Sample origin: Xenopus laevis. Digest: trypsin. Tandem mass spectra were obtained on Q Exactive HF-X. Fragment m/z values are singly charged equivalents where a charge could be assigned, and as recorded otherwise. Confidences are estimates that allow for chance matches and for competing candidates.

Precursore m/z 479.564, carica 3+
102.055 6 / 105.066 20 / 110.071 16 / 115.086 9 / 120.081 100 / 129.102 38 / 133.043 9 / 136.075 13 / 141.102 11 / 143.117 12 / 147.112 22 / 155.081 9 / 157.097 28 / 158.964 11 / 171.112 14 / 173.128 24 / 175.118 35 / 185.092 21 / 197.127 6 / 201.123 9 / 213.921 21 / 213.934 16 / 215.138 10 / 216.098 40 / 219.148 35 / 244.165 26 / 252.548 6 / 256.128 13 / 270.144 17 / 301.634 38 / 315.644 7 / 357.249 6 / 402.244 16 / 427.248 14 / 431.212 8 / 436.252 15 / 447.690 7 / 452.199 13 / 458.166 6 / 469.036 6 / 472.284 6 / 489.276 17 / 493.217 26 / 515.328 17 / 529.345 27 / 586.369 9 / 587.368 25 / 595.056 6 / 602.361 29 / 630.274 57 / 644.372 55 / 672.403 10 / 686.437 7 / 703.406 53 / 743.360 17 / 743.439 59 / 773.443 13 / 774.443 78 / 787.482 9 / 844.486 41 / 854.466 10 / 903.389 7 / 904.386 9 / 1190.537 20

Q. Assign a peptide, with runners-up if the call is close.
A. VFSSLC(+57.02)IHGTC(+57.02)R
Reliability: 0.99
Close rivals: nothing close

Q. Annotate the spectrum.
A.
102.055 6 [?] / 105.066 20 [?] / 110.071 16 [Imm-H] / 115.086 9 [?] / 120.081 100 [Imm-F] / 129.102 38 [?] / 133.043 9 [Imm-C(cam)] / 136.075 13 [?] / 141.102 11 [?] / 143.117 12 [?] / 147.112 22 [?] / 155.081 9 [?] / 157.097 28 [?] / 158.964 11 [?] / 171.112 14 [?] / 173.128 24 [?] / 175.118 35 [y1] / 185.092 21 [?] / 197.127 6 [?] / 201.123 9 [?] / 213.921 21 [?] / 213.934 16 [?] / 215.138 10 [?] / 216.098 40 [?] / 219.148 35 [a2] / 244.165 26 [?] / 252.548 6 [?] / 256.128 13 [?] / 270.144 17 [?] / 301.634 38 [?] / 315.644 7 [y5 2+] / 357.249 6 [?] / 402.244 16 [?] / 427.248 14 [?] / 431.212 8 [?] / 436.252 15 [?] / 447.690 7 [?] / 452.199 13 [y7 2+] / 458.166 6 [?] / 469.036 6 [?] / 472.284 6 [?] / 489.276 17 [?] / 493.217 26 [y4] / 515.328 17 [?] / 529.345 27 [?] / 586.369 9 [?] / 587.368 25 [?] / 595.056 6 [?] / 602.361 29 [?] / 630.274 57 [y5] / 644.372 55 [?] / 672.403 10 [?] / 686.437 7 [?] / 703.406 53 [?] / 743.360 17 [y6] / 743.439 59 [?] / 773.443 13 [?] / 774.443 78 [?] / 787.482 9 [?] / 844.486 41 [?] / 854.466 10 [?] / 903.389 7 [y7] / 904.386 9 [?] / 1190.537 20 [y10]

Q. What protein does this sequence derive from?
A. Fibrillin-2 isoform X1 (fbn3.S, A0A8J1M260), residues 1035 to 1046 (other genes whose proteins hold it: 1).

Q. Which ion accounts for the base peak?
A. mz=120.081; ion=Imm-F; description=the immonium ion of phenylalanine

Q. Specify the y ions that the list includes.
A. y1, y4, y5, y6, y7 and y10.